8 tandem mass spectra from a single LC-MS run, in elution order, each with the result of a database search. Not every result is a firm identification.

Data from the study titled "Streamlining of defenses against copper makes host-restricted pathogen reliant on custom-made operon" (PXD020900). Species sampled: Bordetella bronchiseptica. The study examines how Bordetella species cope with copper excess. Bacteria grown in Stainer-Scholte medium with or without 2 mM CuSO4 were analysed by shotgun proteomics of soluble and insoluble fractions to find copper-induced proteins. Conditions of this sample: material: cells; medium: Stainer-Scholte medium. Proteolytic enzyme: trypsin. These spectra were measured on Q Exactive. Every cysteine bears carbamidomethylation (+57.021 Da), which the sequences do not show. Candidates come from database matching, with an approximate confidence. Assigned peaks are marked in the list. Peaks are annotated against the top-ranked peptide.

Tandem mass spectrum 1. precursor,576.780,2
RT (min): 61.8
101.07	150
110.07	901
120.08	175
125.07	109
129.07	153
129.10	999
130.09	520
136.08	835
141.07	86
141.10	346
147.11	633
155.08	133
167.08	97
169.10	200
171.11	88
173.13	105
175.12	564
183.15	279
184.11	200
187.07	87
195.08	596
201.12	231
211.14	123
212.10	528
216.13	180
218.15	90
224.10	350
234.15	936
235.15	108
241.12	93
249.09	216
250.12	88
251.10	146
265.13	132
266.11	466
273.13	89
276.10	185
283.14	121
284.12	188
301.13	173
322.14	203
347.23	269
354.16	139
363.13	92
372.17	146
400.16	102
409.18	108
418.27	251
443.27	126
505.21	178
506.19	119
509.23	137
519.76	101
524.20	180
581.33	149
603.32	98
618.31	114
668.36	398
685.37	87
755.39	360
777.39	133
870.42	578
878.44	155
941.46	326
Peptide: none found

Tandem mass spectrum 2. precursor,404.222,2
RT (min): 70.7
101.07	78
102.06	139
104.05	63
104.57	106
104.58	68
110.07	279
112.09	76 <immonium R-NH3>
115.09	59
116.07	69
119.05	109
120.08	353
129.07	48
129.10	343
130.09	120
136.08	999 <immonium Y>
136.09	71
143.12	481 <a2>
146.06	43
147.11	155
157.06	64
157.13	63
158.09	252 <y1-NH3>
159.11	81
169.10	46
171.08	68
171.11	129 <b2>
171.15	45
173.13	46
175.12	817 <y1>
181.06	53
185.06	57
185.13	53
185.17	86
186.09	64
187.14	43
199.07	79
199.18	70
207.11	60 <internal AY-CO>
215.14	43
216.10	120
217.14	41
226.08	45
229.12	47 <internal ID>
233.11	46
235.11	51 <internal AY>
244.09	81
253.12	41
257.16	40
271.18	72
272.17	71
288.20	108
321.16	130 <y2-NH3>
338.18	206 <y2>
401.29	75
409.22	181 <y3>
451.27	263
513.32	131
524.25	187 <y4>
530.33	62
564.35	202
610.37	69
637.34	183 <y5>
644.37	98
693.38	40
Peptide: AVIDAYR
Match confidence: good, 85%
Protein match: Flagellar transcriptional regulator FlhC (flhC, A0ABR4RG26)

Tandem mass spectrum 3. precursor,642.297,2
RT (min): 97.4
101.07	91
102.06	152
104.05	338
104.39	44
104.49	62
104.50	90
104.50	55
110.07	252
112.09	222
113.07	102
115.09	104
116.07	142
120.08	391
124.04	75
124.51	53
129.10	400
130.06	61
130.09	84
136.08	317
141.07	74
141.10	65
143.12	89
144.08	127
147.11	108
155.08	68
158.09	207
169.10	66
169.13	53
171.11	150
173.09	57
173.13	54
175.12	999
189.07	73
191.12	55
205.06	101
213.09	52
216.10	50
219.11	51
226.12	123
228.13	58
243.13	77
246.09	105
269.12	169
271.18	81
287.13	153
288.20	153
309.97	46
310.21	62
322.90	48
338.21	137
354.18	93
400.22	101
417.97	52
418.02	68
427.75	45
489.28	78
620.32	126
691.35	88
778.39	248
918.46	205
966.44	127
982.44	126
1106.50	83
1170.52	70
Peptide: no reliable match

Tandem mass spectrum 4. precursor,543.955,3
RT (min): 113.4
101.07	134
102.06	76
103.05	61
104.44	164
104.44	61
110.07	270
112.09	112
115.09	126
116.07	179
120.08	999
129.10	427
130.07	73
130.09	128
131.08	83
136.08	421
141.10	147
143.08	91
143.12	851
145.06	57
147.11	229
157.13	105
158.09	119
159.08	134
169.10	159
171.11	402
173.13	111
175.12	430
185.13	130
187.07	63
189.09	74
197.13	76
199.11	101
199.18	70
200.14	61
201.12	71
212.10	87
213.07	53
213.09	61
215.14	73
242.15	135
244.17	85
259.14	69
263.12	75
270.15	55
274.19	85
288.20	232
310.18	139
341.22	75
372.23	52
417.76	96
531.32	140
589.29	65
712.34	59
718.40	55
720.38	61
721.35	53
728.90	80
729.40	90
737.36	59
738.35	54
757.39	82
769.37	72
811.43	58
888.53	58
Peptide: no confident match

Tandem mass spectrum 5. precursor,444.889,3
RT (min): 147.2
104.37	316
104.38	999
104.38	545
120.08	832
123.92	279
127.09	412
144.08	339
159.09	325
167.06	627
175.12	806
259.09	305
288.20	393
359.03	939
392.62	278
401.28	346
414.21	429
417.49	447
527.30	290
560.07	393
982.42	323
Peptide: no peptide assigned

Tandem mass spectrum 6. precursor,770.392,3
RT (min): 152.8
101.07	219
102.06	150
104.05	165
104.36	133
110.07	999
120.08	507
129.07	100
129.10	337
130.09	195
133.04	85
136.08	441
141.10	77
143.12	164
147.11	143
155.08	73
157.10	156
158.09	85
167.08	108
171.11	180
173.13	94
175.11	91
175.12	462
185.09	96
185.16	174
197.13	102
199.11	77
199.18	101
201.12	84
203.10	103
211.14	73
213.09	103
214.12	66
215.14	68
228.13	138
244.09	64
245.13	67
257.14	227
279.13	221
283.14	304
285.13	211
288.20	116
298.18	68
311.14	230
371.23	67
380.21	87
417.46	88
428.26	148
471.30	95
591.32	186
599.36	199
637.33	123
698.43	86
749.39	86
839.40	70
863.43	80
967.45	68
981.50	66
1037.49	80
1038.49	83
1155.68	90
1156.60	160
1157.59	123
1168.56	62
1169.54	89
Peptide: unknown

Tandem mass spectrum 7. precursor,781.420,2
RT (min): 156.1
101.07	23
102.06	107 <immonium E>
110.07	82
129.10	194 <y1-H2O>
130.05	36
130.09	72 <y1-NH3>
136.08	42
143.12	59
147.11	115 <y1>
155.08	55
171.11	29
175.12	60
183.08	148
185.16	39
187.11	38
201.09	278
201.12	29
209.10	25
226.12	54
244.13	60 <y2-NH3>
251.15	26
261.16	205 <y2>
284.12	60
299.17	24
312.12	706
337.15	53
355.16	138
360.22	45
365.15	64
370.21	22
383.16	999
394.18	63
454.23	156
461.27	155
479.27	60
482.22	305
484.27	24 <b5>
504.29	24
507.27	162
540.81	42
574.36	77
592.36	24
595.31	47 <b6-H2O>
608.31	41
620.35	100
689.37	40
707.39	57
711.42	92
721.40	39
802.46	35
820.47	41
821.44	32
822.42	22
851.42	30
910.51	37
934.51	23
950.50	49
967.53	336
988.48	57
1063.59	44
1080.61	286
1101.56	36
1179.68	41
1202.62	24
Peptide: LAELGESTIMKAGNK
Match confidence: tentative, 40%
Alternatives: AVLDYPNVDGELKK as its M+1 isotope, speculative, 15%

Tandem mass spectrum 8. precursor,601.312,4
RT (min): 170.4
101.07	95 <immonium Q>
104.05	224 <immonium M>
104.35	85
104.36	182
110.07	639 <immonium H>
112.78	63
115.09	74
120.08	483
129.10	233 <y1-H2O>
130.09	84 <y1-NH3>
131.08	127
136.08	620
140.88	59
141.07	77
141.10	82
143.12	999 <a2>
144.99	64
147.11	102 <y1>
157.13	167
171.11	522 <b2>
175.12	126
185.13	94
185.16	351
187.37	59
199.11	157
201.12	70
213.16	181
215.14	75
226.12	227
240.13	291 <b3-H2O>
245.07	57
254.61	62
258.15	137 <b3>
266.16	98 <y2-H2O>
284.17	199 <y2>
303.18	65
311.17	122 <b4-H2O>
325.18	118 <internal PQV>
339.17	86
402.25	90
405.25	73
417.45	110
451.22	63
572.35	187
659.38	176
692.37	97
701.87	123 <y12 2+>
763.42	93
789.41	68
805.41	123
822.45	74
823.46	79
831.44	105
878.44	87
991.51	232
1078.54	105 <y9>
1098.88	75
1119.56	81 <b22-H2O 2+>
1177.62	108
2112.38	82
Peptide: GLSAPTGTMIAPQVHGWTEALHK
Match confidence: good, 90%
Protein match: ABC transporter, substrate-binding protein, family 5 (L490_3847, A0ABR4RAY3)
Looks chimeric with: KLYPNVDFYSGIVQR [z=3] - y1 = 175.12 | y2 = 303.18 | y3 = 402.25 | b3 = 405.25 | y5 = 572.35 | y6 = 659.38 | y7 = 822.45